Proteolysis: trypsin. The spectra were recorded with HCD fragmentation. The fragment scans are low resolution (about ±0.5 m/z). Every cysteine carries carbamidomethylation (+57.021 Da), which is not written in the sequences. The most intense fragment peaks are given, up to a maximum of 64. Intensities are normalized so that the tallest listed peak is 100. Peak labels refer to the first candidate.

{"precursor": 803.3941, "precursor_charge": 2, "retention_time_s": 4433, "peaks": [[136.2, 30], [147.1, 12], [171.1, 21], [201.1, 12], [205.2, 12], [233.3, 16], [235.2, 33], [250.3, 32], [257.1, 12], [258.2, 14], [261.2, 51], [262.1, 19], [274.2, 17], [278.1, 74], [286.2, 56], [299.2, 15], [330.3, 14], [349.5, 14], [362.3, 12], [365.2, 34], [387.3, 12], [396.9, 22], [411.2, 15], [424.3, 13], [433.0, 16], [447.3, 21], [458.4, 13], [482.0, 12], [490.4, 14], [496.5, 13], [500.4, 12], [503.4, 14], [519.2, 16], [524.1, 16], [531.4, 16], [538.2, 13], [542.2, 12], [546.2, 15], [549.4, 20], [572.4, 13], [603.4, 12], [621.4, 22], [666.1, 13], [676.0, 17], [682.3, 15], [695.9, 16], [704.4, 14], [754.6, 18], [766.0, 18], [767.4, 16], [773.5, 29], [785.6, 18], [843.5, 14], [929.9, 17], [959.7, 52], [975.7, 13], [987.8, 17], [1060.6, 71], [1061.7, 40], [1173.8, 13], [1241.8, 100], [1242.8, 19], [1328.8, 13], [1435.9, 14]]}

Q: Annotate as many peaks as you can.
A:
- y1 +K, 147.1
- y7, 773.5
- y7^2+, 387.3
- y9 +GE, 959.7
- y10 +T, 1060.6
- y11 +I, 1173.8
- y13 +DF, 1435.9
- b2 +VA, 171.1
- b3 +D, 286.2
- b7, 704.4
- a3, 258.2
- Imm-Y, 136.2
- y10 M+1, 1061.7

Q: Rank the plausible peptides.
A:
#1 VADFITGESYAYAAK - 99%

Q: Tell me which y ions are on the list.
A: y1, y7, y9, y10, y11 and y13.

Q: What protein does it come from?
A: Uncharacterized protein DR_A0282 (DR_A0282, Q9RYM9), residues 354 to 368.

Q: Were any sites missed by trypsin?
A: No missed sites.

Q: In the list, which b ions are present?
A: b2, b3 and b7.